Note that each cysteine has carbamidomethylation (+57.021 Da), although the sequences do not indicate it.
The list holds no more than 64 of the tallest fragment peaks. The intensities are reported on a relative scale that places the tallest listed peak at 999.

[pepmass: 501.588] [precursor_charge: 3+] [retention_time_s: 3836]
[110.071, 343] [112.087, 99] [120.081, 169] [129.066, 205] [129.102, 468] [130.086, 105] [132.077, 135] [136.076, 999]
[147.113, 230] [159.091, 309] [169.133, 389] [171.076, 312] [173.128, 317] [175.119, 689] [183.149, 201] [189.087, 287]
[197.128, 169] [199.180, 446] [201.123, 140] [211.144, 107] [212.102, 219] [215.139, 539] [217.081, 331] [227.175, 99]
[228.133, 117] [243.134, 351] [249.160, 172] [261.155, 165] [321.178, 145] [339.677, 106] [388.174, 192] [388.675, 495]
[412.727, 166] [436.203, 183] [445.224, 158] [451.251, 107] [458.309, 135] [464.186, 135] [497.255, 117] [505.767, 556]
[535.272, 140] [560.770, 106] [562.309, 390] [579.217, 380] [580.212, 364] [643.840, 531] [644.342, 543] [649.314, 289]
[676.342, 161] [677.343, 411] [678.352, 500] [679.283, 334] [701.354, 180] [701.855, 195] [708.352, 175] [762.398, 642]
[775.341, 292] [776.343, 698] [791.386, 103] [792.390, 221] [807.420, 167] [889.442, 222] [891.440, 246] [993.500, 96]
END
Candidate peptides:
1. TDYLWVQEHRR [99%]
Calculated mass: 1501.7426 Da
Bond coverage: 6 of 10
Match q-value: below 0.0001
Measured neutral mass: 1501.742 Da
Marked peaks: [(175.119, "y(1)"), (412.727, "y(6)++"), (505.767, "y(7)++"), (562.309, "y(8)++"), (643.840, "y(9)++"), (701.354, "y(10)++"), (217.081, "b(2)"), (451.251, "y(3)-NH3"), (708.352, "y(5)-NH3"), (807.420, "y(6)-NH3"), (993.500, "y(7)-NH3"), (497.255, "y(7)-NH3++"), (189.087, "a(2)"), (110.071, "imm H"), (112.087, "imm R-NH3"), (136.076, "imm Y"), (159.091, "imm W"), (644.342, "y(9)++ isotope"), (701.855, "y(10)++ isotope")]

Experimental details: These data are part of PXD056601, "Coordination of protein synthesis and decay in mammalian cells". Species: Mus musculus. Protein digestion was performed with trypsin. Note that the data were acquired on Orbitrap Exploris 480 with HCD fragmentation.